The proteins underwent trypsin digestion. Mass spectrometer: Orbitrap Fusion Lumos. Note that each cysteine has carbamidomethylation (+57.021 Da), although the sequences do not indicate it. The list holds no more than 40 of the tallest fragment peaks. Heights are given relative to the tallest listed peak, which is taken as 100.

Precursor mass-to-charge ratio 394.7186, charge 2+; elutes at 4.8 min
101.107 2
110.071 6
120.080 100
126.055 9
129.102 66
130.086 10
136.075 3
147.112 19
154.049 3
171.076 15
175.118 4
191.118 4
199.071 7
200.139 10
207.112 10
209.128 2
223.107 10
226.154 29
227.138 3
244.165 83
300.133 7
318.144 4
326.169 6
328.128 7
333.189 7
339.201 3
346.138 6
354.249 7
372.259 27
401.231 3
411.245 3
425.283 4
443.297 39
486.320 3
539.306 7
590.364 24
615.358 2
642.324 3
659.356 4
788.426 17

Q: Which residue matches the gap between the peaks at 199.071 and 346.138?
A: The observed gap, 147.067, agrees with the residue mass of phenylalanine (F), 147.068.

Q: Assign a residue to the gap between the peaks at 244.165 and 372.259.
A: Taking the difference yields 128.094, in agreement with lysine (K), residue mass 128.095.

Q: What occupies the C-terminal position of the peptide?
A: K, lysine.

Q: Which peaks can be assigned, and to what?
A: y1 147.112, y2 244.165, y3 372.259, y4 443.297, y5 590.364, y6 2+ 339.201, b2 199.071, b3 346.138, b6 642.324, y1-H2O 129.102, y1-NH3 130.086, y2-H2O 226.154, y2-NH3 227.138, y3-H2O 354.249, y4-H2O 425.283, b3-H2O 328.128, a2 171.076, a3 318.144, precursor 788.426, AK internal 200.139, Imm-K 101.107, Imm-F 120.080

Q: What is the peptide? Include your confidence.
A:
1. [Gln->pyro-Glu]-QSFAKPK, probability 99%

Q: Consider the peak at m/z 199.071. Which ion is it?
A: At m/z 199.071 the ion is b2, which denotes the first 2 residues (QS), charge 1+.

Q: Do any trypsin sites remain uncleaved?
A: No site was missed.